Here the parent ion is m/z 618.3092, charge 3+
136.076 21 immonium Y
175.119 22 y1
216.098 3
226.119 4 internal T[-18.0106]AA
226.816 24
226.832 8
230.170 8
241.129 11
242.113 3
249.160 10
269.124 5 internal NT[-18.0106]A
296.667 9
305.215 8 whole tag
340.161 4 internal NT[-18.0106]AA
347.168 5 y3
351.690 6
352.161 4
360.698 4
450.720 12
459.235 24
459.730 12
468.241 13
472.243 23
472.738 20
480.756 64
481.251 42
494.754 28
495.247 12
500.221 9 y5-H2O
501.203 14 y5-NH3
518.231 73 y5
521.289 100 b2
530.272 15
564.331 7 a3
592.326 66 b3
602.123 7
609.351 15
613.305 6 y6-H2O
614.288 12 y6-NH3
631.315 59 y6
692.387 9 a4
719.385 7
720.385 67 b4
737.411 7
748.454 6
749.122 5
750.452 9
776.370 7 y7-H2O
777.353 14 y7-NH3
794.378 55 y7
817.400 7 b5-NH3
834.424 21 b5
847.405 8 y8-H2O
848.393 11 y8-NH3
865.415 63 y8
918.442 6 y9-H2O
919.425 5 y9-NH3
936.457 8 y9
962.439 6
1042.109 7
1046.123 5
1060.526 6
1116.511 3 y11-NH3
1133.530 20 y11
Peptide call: [+304.2071]-TDAQNT[-18.0106]AAYIGNGDR, probability 0.90
Modified residues: a TMTpro tag on the N-terminus and dehydration on T6
Monoisotopic mass: 1851.9036 Da
Precursor mass error: +1.2 ppm
Bond coverage: 11 of 14
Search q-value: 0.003
Observed mass: 1851.906 Da
Order not fixed by the main ion series: T1-D2, G11-N12, G13-D14

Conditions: Digestion of the proteins employed trypsin. Instrument of acquisition: Orbitrap Fusion Lumos.